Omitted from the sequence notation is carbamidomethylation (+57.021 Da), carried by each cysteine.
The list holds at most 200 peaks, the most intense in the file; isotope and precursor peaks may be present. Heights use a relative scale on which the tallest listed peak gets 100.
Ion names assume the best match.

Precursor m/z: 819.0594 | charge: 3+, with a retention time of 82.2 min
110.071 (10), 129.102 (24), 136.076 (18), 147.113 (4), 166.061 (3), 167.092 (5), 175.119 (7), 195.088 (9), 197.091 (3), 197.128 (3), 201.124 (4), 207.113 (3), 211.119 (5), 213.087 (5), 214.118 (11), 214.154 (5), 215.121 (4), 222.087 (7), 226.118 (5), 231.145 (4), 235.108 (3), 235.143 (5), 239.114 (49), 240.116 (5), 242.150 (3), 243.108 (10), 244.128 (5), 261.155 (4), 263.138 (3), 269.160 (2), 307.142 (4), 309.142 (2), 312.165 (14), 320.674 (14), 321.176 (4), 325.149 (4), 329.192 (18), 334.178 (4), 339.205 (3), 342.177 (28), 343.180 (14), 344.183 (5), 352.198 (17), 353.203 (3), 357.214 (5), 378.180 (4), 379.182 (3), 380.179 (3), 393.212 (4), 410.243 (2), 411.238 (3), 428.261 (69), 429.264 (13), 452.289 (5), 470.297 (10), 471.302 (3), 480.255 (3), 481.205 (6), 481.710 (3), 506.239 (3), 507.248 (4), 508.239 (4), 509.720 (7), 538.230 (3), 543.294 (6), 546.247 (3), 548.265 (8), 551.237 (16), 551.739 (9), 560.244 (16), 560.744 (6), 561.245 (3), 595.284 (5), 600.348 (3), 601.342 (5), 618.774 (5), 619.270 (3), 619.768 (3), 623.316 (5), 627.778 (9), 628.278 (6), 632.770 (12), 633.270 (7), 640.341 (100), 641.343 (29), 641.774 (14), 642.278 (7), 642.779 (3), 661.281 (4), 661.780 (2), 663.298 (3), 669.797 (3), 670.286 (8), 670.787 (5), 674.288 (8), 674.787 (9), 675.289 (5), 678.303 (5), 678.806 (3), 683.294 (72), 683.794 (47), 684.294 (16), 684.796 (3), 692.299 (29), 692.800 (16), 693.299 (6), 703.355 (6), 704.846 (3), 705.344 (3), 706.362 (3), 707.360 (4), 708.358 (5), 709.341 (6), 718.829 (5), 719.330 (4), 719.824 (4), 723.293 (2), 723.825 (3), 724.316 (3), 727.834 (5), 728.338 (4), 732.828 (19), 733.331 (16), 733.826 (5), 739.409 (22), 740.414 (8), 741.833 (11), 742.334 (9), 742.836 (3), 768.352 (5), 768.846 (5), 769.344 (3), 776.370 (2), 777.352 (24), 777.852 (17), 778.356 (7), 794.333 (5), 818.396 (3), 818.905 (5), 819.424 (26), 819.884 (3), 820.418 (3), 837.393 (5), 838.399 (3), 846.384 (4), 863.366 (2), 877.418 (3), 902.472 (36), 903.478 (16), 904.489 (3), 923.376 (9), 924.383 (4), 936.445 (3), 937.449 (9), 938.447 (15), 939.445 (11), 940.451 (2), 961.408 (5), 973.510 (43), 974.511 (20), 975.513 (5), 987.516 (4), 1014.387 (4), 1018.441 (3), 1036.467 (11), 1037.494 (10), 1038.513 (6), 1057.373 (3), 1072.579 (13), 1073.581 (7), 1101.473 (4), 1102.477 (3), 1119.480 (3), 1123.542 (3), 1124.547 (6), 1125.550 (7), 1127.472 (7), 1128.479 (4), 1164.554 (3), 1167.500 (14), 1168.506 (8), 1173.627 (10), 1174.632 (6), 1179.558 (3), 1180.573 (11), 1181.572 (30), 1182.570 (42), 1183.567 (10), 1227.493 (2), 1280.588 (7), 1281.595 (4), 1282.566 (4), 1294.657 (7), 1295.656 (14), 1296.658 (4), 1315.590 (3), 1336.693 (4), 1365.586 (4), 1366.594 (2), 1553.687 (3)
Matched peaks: {"175.119": "y1", "329.192": "y3", "428.261": "y4", "543.294": "y5", "640.341": "y6", "320.674": "y6^2", "739.409": "y7", "902.472": "y8", "973.510": "y9", "1072.579": "y10", "1173.627": "y11", "1336.693": "y12", "239.114": "b2", "352.198": "b3", "480.255": "b4", "595.284": "b5", "846.384": "b7", "961.408": "b8", "481.205": "b8^2", "1018.441": "b9", "509.720": "b9^2", "1119.480": "b10", "560.244": "b10^2", "641.774": "b11^2", "692.299": "b12^2", "741.833": "b13^2", "1553.687": "b14", "777.352": "b14^2", "312.165": "y3-NH3", "411.238": "y4-NH3", "623.316": "y6-NH3", "1101.473": "b10-H2O", "551.237": "b10-H2O^2", "632.770": "b11-H2O^2", "1365.586": "b12-H2O", "683.294": "b12-H2O^2", "732.828": "b13-H2O^2", "768.352": "b14-H2O^2", "768.846": "b14-NH3^2", "211.119": "a2", "197.128": "int(VP)", "201.124": "int(TV)", "207.113": "int(AY-CO)", "213.087": "int(PD)", "214.154": "int(IQ-CO)", "235.108": "int(AY)", "235.143": "int(YV-CO)", "242.150": "int(IQ)", "263.138": "int(YV)", "334.178": "int(VAY)", "110.071": "Imm-H", "136.076": "Imm-Y", "240.116": "b2 13C", "321.176": "y6^2 13C", "353.203": "b3 13C", "429.264": "y4 13C", "481.710": "b8^2 13C", "551.739": "b10-H2O^2 13C", "560.744": "b10^2 13C", "561.245": "b10^2 13C2", "633.270": "b11-H2O^2 13C", "641.343": "y6 13C", "642.278": "b11^2 13C", "642.779": "b11^2 13C2", "683.794": "b12-H2O^2 13C", "684.294": "b12-H2O^2 13C2", "684.796": "b12-H2O^2 13C3", "692.800": "b12^2 13C", "693.299": "b12^2 13C2", "733.331": "b13-H2O^2 13C", "733.826": "b13-H2O^2 13C2", "740.414": "y7 13C", "742.334": "b13^2 13C", "742.836": "b13^2 13C2", "769.344": "b14-NH3^2 13C", "777.852": "b14^2 13C", "778.356": "b14^2 13C2", "903.478": "y8 13C", "904.489": "y8 13C2", "974.511": "y9 13C", "975.513": "y9 13C2", "1073.581": "y10 13C", "1102.477": "b10-H2O 13C", "1174.632": "y11 13C", "1366.594": "b12-H2O 13C"}
Proposed peptide: THIQDNHDGTYTVAYVPDVPGR
Confidence: confident
Theoretical neutral mass: 2454.1564 Da; Matched intensity: 60%; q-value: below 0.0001; Protein's organism: Mus musculus; Observed mass: 2454.156 Da; Order not shown by the fragments: T1-H2, N6-H7, P20-G21

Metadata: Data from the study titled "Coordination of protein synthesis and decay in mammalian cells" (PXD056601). Organism: Mus musculus. Protease for the digest: trypsin. Precursors were fragmented using HCD; instrument: Orbitrap Exploris 480.